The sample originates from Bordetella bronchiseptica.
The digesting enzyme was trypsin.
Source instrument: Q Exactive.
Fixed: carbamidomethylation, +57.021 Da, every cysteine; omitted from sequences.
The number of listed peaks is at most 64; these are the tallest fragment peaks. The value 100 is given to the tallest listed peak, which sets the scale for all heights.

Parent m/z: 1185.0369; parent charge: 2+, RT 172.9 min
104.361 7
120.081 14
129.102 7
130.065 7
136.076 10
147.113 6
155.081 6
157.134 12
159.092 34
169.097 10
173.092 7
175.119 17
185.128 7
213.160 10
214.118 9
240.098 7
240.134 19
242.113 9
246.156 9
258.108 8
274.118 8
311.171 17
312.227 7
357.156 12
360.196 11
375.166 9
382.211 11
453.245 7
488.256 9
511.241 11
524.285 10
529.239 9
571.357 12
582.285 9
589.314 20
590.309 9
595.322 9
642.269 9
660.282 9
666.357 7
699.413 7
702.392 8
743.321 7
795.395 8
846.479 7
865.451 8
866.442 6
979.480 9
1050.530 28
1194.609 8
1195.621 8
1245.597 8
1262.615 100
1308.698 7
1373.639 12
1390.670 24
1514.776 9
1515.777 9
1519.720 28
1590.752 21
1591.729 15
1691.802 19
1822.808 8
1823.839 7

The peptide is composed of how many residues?
21 residues in total.

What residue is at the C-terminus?
That is arginine (R).

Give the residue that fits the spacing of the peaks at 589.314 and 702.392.
The spacing comes out at 113.078. That corresponds to leucine or isoleucine (L/I), residue mass 113.084.

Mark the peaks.
175.12 y1 +R | 246.16 y2 +A | 360.20 y3 +N | 488.26 y4 +Q | 589.31 y5 +T | 702.39 y6 +L | 865.45 y7 +Y | 979.48 y8 +N | 1050.53 y9 +A | 1262.62 y11 +PD | 1390.67 y12 +Q | 1519.72 y13 +E | 1590.75 y14 +A | 1691.80 y15 +T | 173.09 b2 +AT | 1245.60 y11-NH3 | 1373.64 y12-NH3 | 155.08 b2-H2O | 242.11 b3-H2O | 529.24 b5-H2O | 660.28 b6-H2O | 240.10 int(EQ-H2O) | 258.11 int(EQ) | 274.12 int(SW) | 357.16 int(TSW-H2O) | 375.17 int(TSW) | 136.08 immonium Y | 159.09 immonium W

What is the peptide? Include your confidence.
ATSWTMTAEQPDANYLTQNAR (confidence 99%)

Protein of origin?
ABC transporter, substrate-binding protein, family 7 (L490_2798, A0ABR4RKG5), residues 21 to 41.

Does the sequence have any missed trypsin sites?
No missed cleavages.

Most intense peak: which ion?
m/z 1262.615, ion y11, the last 11 residues (PDANYLTQNAR), charge 1+.